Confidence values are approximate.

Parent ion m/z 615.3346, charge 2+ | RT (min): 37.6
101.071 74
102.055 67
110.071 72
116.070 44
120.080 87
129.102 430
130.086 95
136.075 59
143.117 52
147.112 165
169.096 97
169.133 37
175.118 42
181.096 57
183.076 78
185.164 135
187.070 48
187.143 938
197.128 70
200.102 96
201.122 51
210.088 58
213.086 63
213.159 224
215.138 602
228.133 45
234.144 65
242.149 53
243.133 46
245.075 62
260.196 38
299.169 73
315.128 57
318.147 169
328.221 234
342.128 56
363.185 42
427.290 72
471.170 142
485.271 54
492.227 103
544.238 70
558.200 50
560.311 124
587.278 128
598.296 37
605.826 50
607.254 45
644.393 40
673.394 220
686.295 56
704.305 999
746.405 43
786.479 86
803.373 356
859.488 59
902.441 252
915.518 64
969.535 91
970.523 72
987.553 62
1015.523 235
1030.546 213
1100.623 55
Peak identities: imm(E) at 102.06 | y1-H2O at 129.10 | y1-NH3 at 130.09 | y1 at 147.11 | IV-CO internal at 185.16 | a2 at 187.14 | b2-H2O at 197.13 | PD internal at 213.09 | IV internal at 213.16 | b2 at 215.14 | y2 at 234.14 | DE internal at 245.08 | b3 at 328.22 | PDE internal at 342.13 | y3 at 363.19 | b4 at 427.29 | PDEE internal at 471.17 | y4 at 492.23 | PDEES internal at 558.20 | y5 at 607.25 | y6-H2O at 686.30 | y6 at 704.31 | y7 at 803.37 | y8 at 902.44 | y9 at 1015.52
First choice: TIIVVPDEESK
Match confidence: confident, 99%
Error: -0.4 ppm
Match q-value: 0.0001
Measured neutral mass: 1228.655 Da
Cleavage: one end was not made by the enzyme
Residues the ladder does not order: T1-I2

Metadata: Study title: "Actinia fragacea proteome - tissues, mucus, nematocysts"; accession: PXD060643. This sample is of Actinia fragacea origin. The proteins underwent trypsin digestion. Instrument = Q Exactive HF; fragmentation = HCD.